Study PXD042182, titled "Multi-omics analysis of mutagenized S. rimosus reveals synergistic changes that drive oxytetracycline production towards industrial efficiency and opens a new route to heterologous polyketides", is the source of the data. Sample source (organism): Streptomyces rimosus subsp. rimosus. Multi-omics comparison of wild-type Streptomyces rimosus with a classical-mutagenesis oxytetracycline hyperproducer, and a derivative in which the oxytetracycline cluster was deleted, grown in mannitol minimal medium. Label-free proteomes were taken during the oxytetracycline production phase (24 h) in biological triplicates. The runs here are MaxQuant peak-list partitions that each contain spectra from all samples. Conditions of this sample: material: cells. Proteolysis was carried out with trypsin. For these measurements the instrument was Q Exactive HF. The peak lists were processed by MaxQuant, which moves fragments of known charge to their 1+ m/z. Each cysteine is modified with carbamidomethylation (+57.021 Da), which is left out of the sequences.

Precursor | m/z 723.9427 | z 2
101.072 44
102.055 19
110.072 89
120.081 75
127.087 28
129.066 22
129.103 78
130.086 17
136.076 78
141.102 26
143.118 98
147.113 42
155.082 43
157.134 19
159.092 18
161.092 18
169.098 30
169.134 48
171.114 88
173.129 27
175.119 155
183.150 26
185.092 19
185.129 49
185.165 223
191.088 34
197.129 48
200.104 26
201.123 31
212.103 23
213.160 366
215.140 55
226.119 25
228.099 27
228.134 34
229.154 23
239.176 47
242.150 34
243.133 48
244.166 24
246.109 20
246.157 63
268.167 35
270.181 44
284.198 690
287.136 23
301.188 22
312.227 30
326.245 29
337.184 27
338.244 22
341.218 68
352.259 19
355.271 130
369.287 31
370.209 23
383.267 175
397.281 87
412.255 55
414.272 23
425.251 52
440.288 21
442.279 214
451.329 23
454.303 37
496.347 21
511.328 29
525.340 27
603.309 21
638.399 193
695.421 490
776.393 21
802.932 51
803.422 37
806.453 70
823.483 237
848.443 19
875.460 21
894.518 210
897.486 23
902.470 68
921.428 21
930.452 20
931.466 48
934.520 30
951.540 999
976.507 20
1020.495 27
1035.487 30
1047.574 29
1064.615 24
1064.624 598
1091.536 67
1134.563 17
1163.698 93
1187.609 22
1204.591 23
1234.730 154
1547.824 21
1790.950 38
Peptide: VLAVLGAQGPVPVAR
Reliability: 99%
Competing matches: none
Modified residues: none | Calculated mass: 1445.8718 Da | Precursor mass error: -0.7 ppm | Matched intensity: 75% | Cleavages seen: 11 of 14 | Observed mass: 1445.871 Da | Residues the ladder does not order: V1-L2, P10-V11, P12-V13
Explained peaks:
  101.072 Q immonium
  127.087 GP-CO internal
  129.066 GA internal
  143.118 AV-CO internal
  155.082 GP internal
  157.134 LA-CO internal
  169.134 PV-CO internal
  171.114 AV internal
  175.119 y1
  185.129 LA internal
  185.165 a2
  197.129 PV internal
  200.104 AQ internal
  213.160 b2
  242.150 LGA internal
  246.157 y2
  268.167 PVA internal
  270.181 VLG internal
  284.198 b3
  341.218 AVLG internal
  355.271 a4
  370.209 LGAQ internal
  383.267 b4
  397.281 LAVL internal
  425.251 y4-NH3
  442.279 y4
  496.347 b5
  638.399 y6
  695.421 y7
  806.453 y8-NH3
  823.483 y8
  894.518 y9
  934.520 y10-NH3
  951.540 y10
  1064.624 y11
  1163.698 y12
  1234.730 y13